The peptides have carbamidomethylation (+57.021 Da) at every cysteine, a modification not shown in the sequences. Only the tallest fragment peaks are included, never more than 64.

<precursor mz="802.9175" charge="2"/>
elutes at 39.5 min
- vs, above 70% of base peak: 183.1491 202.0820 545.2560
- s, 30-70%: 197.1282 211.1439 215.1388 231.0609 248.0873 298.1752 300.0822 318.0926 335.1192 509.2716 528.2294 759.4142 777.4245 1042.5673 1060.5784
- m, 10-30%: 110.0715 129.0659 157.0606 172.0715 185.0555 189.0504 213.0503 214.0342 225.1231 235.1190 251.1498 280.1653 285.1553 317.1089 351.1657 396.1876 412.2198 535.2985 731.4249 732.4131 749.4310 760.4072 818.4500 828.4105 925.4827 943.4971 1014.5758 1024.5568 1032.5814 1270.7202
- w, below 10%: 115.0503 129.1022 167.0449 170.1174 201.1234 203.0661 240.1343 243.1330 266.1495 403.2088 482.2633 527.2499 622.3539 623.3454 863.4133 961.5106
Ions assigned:
  183.1491 int(PI-CO)
  545.2560 y5
  202.0820 int(SN)
  215.1388 a2
  318.0926 y3-NH3
  509.2716 b5-H2O
  211.1439 int(PI)
  335.1192 y3
  777.4245 b7
  528.2294 y5-NH3
  1042.5673 b10-H2O
  759.4142 b7-H2O
  1060.5784 b10
  248.0873 y2
  231.0609 y2-NH3
  197.1282 int(VP)
  298.1752 int(PIS)
  1032.5814 a10
  225.1231 b2-H2O
  396.1876 b4-H2O
  235.1190 int(HP)
  943.4971 b9-H2O
  172.0715 int(GN)
  110.0715 immonium H
  412.2198 int(PISN)
  749.4310 a7
  280.1653 int(PIS-H2O)
  285.1553 int(IGN)
  828.4105 y8
  317.1089 y3-H2O
  1270.7202 b12
  251.1498 int(LH)
  201.1234 int(IS)
  527.2499 y5-H2O
  622.3539 b6-H2O
  961.5106 b9
  243.1330 b2
  623.3454 b6-NH3
Sequence: EIGNLLHPSVPISND
Confidence: 90%
Formula: C70H113N19O24 | Calculated monoisotopic mass: 1603.8206 Da | Error: -0.1 ppm | Cleavages seen: 6 of 14 | Taxon: Homo sapiens | Observed mass: 1603.820 Da

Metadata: Material from Homo sapiens was analysed. Precursor fragmentation: HCD.